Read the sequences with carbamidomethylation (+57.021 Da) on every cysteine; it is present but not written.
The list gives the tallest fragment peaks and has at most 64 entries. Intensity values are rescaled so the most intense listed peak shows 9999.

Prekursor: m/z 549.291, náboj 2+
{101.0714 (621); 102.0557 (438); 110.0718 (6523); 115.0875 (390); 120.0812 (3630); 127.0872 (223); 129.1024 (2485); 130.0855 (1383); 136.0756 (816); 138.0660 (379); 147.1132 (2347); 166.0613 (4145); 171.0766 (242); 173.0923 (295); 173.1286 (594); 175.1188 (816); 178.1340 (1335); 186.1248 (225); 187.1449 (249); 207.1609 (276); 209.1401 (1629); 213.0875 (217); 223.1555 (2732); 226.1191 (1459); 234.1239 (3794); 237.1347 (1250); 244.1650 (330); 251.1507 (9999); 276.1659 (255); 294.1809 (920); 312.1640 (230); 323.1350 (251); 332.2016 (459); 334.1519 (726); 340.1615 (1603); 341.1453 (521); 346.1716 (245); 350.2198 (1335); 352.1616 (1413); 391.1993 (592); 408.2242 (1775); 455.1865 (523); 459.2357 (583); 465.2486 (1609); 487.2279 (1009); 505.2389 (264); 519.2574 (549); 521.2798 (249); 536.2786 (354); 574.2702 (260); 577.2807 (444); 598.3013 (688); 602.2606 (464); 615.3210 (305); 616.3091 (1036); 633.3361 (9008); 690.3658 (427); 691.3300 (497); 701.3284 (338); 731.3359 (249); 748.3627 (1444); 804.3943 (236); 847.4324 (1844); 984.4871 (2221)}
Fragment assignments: {"y1": 147.11, "y2": 294.18, "y3": 408.22, "y4": 536.28, "y5": 633.34, "y6": 748.36, "y7": 847.43, "y8": 984.49, "b2": 251.15, "b3": 350.22, "b4": 465.25, "b6": 690.37, "b7": 804.39, "y1-H2O": 129.10, "y1-NH3": 130.09, "y3-NH3": 391.20, "y4-NH3": 519.26, "y5-NH3": 616.31, "y6-NH3": 731.34, "a2": 223.16, "int(HV-CO)": 209.14, "int(DP)": 213.09, "int(PQ)": 226.12, "int(HV)": 237.13, "int(PQN)": 340.16, "int(DPQ)": 341.15, "int(HVD)": 352.16, "int(DPQN)": 455.19, "int(PQNF)": 487.23, "immonium Q": 101.07, "immonium H": 110.07, "immonium F": 120.08}
Hits:
- LHVDPQNFK (very high)
Modifications: none
Elemental formula: C50H76N14O14
Monoisotopic mass: 1096.5665 Da
Share of listed intensity explained: 75%
Bonds covered: 8 of 8
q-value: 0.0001
Residues whose order the peaks leave open: none

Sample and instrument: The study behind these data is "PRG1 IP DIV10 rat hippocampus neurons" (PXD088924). The material is from Rattus norvegicus. The sample: material: primary hippocampal neurons, immunoprecipitate; time: 10 days in vitro. Protease: trypsin. These spectra were measured on Q Exactive HF-X. Fragments with a clear isotope pattern were recalculated as singly charged ions.